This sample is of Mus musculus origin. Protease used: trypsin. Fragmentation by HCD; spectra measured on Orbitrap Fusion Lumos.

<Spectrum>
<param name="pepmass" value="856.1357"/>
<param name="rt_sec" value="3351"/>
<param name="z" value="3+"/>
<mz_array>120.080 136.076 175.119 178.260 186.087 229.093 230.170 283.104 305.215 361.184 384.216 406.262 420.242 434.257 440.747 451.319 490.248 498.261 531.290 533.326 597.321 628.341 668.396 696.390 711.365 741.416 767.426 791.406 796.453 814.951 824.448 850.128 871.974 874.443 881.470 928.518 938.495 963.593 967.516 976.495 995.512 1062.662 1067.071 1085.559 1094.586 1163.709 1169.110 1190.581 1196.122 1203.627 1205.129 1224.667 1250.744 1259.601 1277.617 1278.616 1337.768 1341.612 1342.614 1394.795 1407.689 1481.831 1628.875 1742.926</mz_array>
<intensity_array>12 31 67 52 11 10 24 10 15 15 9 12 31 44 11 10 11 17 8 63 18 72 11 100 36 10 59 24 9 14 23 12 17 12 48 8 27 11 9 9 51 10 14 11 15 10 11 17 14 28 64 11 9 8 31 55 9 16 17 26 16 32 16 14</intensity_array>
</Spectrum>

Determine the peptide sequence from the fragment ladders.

Neutral precursor mass: 2565.385 Da, from m/z 856.1357 at charge 3+.

The y series is read from the C-terminus and starts from water plus a proton (19.018):
y1 175.119: +156.101 = R
y? 963.593: +788.474 = an unread stretch
y? 1062.662: +99.069 = V
y? 1163.709: +101.047 = T
y? 1250.744: +87.035 = S
y? 1337.768: +87.024 = S
y? 1394.795: +57.027 = G
y? 1481.831: +87.036 = S
y? 1742.926: +261.095 = a gap that could be C(+57.02) + T, or F + N, or M(+15.99) + N
From the final y ion to the full peptide (MH+): 823.47 = an unread stretch

b ladder (N-terminus first), start = proton (1.007):
b1 434.257: +433.250 = E with the terminal +304.21
b2 597.321: +163.064 = Y
b3 711.365: +114.044 = N
b4 824.448: +113.083 = L/I
b5 938.495: +114.047 = N
b6 1085.559: +147.064 = F

Result: (tmtpro)-EYNLNFSGSSTV{788.474}R, incomplete where a mass is shown. Each L may be isoleucine.

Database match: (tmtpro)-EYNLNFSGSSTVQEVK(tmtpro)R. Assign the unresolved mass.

QEVK(tmtpro) weighs 788.472, for the gap of 788.474.
Whole peptide: calculated 2565.368 Da, measured 2565.385.

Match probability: 99%
Matched peaks: imm(F) = 120.080, imm(Y) = 136.076, y1 = 175.119, tag ion = 305.215, a1 = 406.262, b1 = 434.257, b2 = 597.321, b3 = 711.365, y11^2 = 741.416, a4 = 796.453, y12^2 = 814.951, b4 = 824.448, precursor-18^3 = 850.128, y13^2 = 871.974, y14^2 = 928.518, b5 = 938.495, y5 = 963.593, y6 = 1062.662, y16^2 = 1067.071, b6 = 1085.559, y7 = 1163.709, y8 = 1250.744, y9 = 1337.768, y10 = 1394.795, y11 = 1481.831, y13 = 1742.926